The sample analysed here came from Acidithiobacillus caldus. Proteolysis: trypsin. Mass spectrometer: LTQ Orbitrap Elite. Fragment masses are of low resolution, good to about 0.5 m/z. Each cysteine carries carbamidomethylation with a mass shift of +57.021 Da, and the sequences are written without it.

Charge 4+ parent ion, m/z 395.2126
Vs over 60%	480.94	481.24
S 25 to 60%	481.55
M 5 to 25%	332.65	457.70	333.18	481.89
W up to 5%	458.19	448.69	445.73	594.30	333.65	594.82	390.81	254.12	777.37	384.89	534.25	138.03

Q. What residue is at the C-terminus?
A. It is arginine (R).

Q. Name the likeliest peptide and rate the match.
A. HPRPEAPEIGRYR
Reliability: 0.99

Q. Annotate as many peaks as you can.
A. 332.65 = y5++ | 445.73 = y7++ | 481.55 = y8++ | 594.30 = y10++ | 457.70 = b8++

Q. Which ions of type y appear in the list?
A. y5, y7, y8 and y10.